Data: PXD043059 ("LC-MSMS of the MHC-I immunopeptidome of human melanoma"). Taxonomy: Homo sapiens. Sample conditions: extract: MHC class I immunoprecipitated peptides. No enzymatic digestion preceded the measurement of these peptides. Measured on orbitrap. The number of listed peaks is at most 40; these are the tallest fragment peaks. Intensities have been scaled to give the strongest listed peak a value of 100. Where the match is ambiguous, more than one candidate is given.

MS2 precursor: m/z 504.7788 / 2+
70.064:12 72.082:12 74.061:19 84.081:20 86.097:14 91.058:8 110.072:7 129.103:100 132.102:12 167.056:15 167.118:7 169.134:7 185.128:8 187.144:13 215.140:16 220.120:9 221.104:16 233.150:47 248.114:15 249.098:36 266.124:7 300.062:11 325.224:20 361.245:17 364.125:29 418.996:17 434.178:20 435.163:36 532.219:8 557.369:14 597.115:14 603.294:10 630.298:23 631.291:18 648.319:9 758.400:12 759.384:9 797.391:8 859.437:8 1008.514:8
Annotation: 132.10: y(1) | 233.15: y(2) | 361.25: y(3) | 557.37: y(5) | 266.12: b(2) | 648.32: b(6) | 215.14: y(2)-18 | 248.11: b(2)-18 | 249.10: b(2)-17 | 364.13: b(3)-17 | 434.18: b(4)-18 | 435.16: b(4)-17 | 532.22: b(5)-17 | 630.30: b(6)-18 | 631.29: b(6)-17 | 758.40: b(7)-18 | 759.38: b(7)-17 | 859.44: b(8)-18 | 325.22: int(PVK) | 70.06: immonium P | 72.08: immonium V | 74.06: immonium T | 84.08: immonium K-17 | 86.10: immonium L/I | 110.07: immonium H
Possible sequences:
* QHDAPVKTI (99%)
Calculated mass: 1007.5400 Da | Error: +3.0 ppm | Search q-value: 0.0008 | From protein: mRNA export factor RAE1 (RAE1, P78406) | Precursor neutral mass: 1007.543 Da